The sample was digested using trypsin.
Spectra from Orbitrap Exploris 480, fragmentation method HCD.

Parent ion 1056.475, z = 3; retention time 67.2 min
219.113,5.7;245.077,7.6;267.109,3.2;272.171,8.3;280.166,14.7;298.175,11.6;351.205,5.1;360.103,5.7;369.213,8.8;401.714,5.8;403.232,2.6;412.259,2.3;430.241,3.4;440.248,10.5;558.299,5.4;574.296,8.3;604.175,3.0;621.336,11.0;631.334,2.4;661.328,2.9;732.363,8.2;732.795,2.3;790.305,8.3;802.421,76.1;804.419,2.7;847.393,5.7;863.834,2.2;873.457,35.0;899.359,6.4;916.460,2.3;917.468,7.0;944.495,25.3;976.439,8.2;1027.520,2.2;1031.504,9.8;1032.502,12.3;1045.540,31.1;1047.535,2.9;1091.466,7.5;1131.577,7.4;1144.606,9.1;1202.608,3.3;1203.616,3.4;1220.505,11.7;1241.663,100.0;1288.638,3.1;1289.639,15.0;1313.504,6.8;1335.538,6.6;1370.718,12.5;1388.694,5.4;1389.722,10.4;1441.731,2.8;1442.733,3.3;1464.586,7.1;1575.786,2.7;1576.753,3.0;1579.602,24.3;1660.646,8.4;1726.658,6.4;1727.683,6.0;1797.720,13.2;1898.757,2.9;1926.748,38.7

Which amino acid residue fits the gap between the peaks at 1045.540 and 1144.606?
The gap amounts to 99.066; the matching residue is valine (V) at residue mass 99.068.

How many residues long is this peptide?
Residue count: 30.

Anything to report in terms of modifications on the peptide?
Nope.

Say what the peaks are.
mz,ion
1241.663,y13
802.421,y8
1926.748,b17
873.457,y9
1045.540,y11
944.495,y10
1579.602,b14
280.166,internal-PLS-18
1797.720,b16
1370.718,y14
1220.505,b11
298.175,internal-PLS
621.336,y13^2
440.248,internal-PVTAA
1144.606,y12
369.213,internal-PLSA
272.171,y2
574.296,b5
790.305,b14^2
732.363,b7
976.439,b9
245.077,internal-DE
1091.466,b10
1464.586,b13
1335.538,b12
899.359,b16^2
1726.658,b15
401.714,y8^2
847.393,b8
360.103,internal-DED
219.113,internal-FA
558.299,y6
430.241,y4
1442.733,y15 isotope
267.109,b2
1898.757,a17
661.328,b6
1441.731,y15
732.795,b13^2
863.834,b15^2
1027.520,y11-18

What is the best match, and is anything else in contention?
  HEPPLSADEDEDEDFAEPVTAAPFGAGTPR, probability 0.99

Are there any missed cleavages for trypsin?
Zero missed sites.

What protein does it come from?
DNA translocase FtsK (Pden_2673, A1B5G6), residues 334 to 363.